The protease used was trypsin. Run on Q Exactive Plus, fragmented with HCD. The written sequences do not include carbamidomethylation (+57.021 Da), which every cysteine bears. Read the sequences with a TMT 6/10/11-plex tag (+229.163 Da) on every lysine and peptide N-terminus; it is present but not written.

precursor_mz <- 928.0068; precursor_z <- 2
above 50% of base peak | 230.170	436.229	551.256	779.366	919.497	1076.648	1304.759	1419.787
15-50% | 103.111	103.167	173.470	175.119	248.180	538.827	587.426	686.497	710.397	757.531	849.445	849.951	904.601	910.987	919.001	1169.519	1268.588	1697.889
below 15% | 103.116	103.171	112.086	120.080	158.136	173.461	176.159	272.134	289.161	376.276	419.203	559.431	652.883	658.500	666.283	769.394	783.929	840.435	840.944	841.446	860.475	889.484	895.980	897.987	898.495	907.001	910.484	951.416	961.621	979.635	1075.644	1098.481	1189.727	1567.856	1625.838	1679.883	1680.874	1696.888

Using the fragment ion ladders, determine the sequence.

The precursor has m/z 928.0068 and charge 2+, which gives a neutral mass of 1853.999 Da.

y series, read from the C-terminus, starting from water plus a proton (19.018):
y1 175.119: +156.101 = R
y2 289.161: +114.042 = N
y3 436.229: +147.068 = F
y4 551.256: +115.027 = D
y5 666.283: +115.027 = D
y6 779.366: +113.083 = L/I
y8 951.416: +172.050 = a gap that may be D + G (this step gives no order)
y9 1098.481: +147.065 = F
y10 1169.519: +71.038 = A
y11 1268.588: +99.069 = V
Difference between MH+ and the last y ion: 586.42 = K(+229.16) with the terminal +229.16

The b series is read from the N-terminus and starts from a proton (1.007):
b1 587.426: +586.419 = K(+229.16) with the terminal +229.16
b2 686.497: +99.071 = V
b3 757.531: +71.034 = A
b4 904.601: +147.070 = F
b5 961.621: +57.020 = G
b6 1076.648: +115.027 = D
b7 1189.727: +113.079 = L/I
b8 1304.759: +115.032 = D
b9 1419.787: +115.028 = D
Taking water and the last b ion from MH+ leaves 417.21 = a gap (residues unknown)

Assigned peptide KVAFGDIDDFNR, theoretical mass 1854.004 Da. Caveat: nothing in these steps tells L from I.

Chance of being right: 99%
Annotation: Imm-R-NH3 (112.09), Imm-F (120.08), y1 (175.12), cleaved tag (230.17), y2-NH3 (272.13), y2 (289.16), y3-NH3 (419.20), y3 (436.23), b6 2+ (538.83), y4 (551.26), a1 (559.43), b1 (587.43), b8 2+ (652.88), a2 (658.50), y5 (666.28), b2 (686.50), b9 2+ (710.40), b3 (757.53), y6 (779.37), b10 2+ (783.93), b11 2+ (840.94), b11 2+ 13C (841.45), b4 (904.60), prec-H2O 2+ (919.00), prec-NH3 2+ (919.50), y8 (951.42), b5 (961.62), b6 (1076.65), y9 (1098.48), y10 (1169.52), b7 (1189.73), y11 (1268.59), b8 (1304.76), b9 (1419.79)